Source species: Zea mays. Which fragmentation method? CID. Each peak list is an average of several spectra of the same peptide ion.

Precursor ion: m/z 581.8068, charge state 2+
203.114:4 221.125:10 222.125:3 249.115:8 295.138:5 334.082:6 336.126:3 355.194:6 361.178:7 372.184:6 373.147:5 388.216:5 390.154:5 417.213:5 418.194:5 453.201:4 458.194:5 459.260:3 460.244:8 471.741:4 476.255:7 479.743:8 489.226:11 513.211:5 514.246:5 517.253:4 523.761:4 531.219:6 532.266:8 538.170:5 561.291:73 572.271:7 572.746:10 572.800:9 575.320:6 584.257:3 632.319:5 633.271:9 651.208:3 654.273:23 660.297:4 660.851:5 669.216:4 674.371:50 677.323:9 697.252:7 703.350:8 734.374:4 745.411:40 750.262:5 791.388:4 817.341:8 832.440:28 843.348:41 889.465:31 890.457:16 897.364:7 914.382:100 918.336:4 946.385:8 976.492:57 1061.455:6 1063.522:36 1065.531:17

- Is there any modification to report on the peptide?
  No.

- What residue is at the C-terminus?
  Arginine, written R.

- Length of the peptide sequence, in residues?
  Residues: 12.

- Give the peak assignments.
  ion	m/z
y3 +EGR	361.178
y4 +V	460.244
y5 +T	561.291
y6 +I	674.371
y7 +A	745.411
y8 +S	832.440
y9 +G	889.465
y10 +S	976.492
y11 +S	1063.522
y11^2	532.266
b6	489.226
b8 +IT	703.350
y10-18^2	479.743
precursor-18^2	572.800
y9 isotope	890.457

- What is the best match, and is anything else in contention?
  VSSGSAITVEGR
Chance of being right: 0.99

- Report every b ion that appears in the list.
  b6 and b8.